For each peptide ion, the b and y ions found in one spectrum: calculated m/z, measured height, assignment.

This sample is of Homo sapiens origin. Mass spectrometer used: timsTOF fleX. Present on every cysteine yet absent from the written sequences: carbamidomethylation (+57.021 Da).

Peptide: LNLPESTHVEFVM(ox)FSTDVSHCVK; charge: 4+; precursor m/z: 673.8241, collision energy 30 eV
228.1343 482 b2+
406.2119 632 y3+
516.7426 999 y9++
630.3028 827 y5+
634.3195 941 b11++
713.3287 241 y12++
729.3712 448 y6+
844.3982 746 y7+
851.3842 987 y14++
945.4459 505 y8+
1032.4779 562 y9+
1075.5092 528 b19++
1120.5634 264 b10+

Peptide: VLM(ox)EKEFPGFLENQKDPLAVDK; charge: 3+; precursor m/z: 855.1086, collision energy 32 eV
524.2626 814 b9++
642.3821 333 y6+
685.3698 999 y12++
746.3753 876 b6+
757.4091 370 y7+
835.9410 567 y15++
885.5040 382 y8+
893.4437 358 b7+
909.4753 863 y16++
961.4719 801 b16++
1009.9982 296 b17++
1066.5403 419 b18++
1209.1064 925 b21++

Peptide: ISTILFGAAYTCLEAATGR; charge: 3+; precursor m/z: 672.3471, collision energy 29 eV
475.2623 999 y5+
604.3049 616 y6+
606.7875 159 y11++
675.4076 420 b6+
717.3890 635 y7+
744.3510 943 y14++
874.5033 476 b9+
877.4196 486 y8+
978.4673 290 y9+
1298.6449 495 b12+

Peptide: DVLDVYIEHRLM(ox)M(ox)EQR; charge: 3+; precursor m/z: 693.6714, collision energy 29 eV
328.1867 58 b3+
443.2137 308 b4+
542.2820 399 b5+
769.3661 999 y11++
818.9003 377 y12++
839.3750 239 y6+
876.4138 510 y13++
932.9559 489 y14++
995.4761 303 y7+
1537.7250 356 y11+

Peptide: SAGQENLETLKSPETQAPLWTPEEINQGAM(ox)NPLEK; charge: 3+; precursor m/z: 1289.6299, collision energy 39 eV
875.4291 228 y8+
930.4163 727 b9+
936.9435 999 y16++
1117.5306 272 y10+
1141.5597 403 y20++
1141.5686 456 b21++

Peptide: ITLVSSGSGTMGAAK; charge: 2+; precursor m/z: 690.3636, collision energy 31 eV
328.2231 844 b3+
427.2915 773 b4+
578.2966 679 y6+
601.3555 649 b6+
722.3502 185 y8+
745.4091 340 b8+
779.3716 999 y9+
866.4036 103 y10+
903.4782 185 b10+
953.4357 773 y11+
1034.5187 330 b11+
1052.5040 927 y12+
1162.5773 288 b13+
1165.5881 566 y13+
1266.6359 113 y14+

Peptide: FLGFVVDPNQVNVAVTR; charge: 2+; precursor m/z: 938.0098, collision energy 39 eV
446.2722 630 y4+
465.2496 467 b4+
564.3181 282 b5+
659.3835 586 y6+
663.3865 782 b6+
758.4519 521 y7+
778.4134 706 b7+
1097.6062 141 y10+
1212.6332 999 y11+
1311.7015 369 y12+

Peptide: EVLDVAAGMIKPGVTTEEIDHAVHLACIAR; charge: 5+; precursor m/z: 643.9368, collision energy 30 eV
457.2293 523 b4+
519.2708 648 y4+
556.2977 468 b5+
574.3113 999 y10++
590.3079 515 y5+
631.8248 859 y11++
688.3668 570 y12++
690.8814 718 b14++
703.3920 297 y6+
752.8881 320 y13++
755.3934 320 b8+
817.4094 539 y14++
840.4509 585 y7+
867.9332 375 y15++
918.4571 523 y16++
939.5193 187 y8+
967.9913 273 y17++
1010.5564 250 y9+
1045.0284 999 y19++
1103.5566 86 b21++
1109.0759 609 y20++
1147.6154 164 y10+

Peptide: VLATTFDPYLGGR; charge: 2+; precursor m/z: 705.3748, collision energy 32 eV
662.3621 999 y6+
748.3876 893 b7+
777.3890 908 y7+
924.4574 136 y8+
1025.5051 409 y9+
1126.5527 136 y10+

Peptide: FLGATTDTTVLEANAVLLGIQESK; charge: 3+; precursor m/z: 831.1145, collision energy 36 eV
318.1812 187 b3+
490.2660 259 b5+
491.2460 525 y4+
604.3301 302 y5+
661.3515 999 y6+
774.4356 791 y7+
807.3883 65 b8+
887.5197 604 y8+
908.4360 381 b9+
986.5881 668 y9+
1007.5044 417 b10+
1057.6252 424 y10+
1116.0919 165 y22++
1120.5885 338 b11+
1171.6681 359 y11+
1242.7052 180 y12+
1249.6311 295 b12+
1371.7478 309 y13+
1505.7482 374 b15+
1604.8167 65 b16+

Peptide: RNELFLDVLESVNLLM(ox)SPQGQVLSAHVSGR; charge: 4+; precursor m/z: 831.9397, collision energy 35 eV
444.7323 658 b7++
513.2780 500 b4+
550.8086 541 b9++
555.2997 633 y5+
615.3299 366 b10++
658.8459 782 b11++
660.3464 633 b5+
668.3600 541 y13++
708.3801 475 b12++
711.8760 599 y14++
713.3689 383 y7+
773.4304 483 b6+
785.3937 416 y15++
821.9436 716 b14++
826.4530 358 y8+
841.9358 999 y16++
888.4574 416 b7+
898.4778 616 y17++
955.4993 649 y18++
987.5258 441 b8+
1005.0334 333 y19++
1100.6099 366 b9+
1113.0708 491 y21++
1169.6128 391 y22++
1415.7529 333 b12+

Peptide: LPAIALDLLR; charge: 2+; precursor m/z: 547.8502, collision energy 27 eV
282.1812 62 b3+
395.2653 193 b4+
466.3024 179 b5+
516.3140 303 y4+
579.3865 241 b6+
629.3981 696 y5+
694.4134 282 b7+
700.4352 806 y6+
807.4975 331 b8+
813.5193 999 y7+
884.5564 324 y8+
981.6091 186 y9+

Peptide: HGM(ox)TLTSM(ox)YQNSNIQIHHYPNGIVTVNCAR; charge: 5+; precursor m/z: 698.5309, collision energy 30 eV
443.1707 999 b4+
520.2296 526 y4+
619.2980 377 y5+
657.3025 771 b6+
682.3430 202 y12++
720.3458 79 y6+
744.3345 447 b7+
819.4019 333 y14++
819.4141 447 y7+
891.3699 491 b8+
926.4218 175 b16++
1054.4332 350 b9+
1145.0125 438 b19++
1154.0742 587 y20++
1279.0710 228 b22++